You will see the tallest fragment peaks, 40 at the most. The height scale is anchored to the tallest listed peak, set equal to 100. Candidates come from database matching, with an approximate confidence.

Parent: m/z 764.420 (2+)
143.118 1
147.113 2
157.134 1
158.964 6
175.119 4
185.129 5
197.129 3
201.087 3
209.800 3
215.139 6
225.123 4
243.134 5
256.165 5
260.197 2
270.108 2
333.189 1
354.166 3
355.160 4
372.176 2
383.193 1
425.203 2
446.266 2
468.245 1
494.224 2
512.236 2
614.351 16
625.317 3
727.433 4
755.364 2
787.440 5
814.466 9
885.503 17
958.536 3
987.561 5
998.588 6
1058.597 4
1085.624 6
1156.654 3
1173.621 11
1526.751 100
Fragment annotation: 147.11: y1+ | 215.14: a2+ | 225.12: b2-H2O+ | 243.13: b2+ | 260.20: y2+ | 354.17: b3-H2O+ | 355.16: int(PAAD) | 372.18: b3+ | 425.20: b4-H2O+ | 468.25: int(PAADI) | 512.24: b5-H2O+ | 614.35: y6+ | 625.32: b6-H2O+ | 727.43: y7+ | 814.47: y8+ | 885.50: y9+ | 998.59: y10+ | 1085.62: y11+ | 1156.65: y12+
Leading candidate: ELEASLASLPAADIK [99%]
Modifications: none | Formula: C67H114N16O24 | Matched intensity: 36% | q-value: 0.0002 | Species: Nitrososphaera viennensis | Precursor neutral mass: 1526.825 Da

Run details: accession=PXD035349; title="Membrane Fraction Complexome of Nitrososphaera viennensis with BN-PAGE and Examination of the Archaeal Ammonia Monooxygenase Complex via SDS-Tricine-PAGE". The sample was prepared from Nitrososphaera viennensis EN76. Experimental condition: strain: EN76; material: membrane fraction; medium: freshwater medium with ammonium chloride and pyruvate; setting: continuous bioreactor culture; extract: n-dodecyl-beta-D-maltoside solubilised membrane proteins, gel bands. Protein digestion was performed with trypsin. Instrument = Q Exactive HF. Charge deconvolution was applied to those fragments whose charge was readable.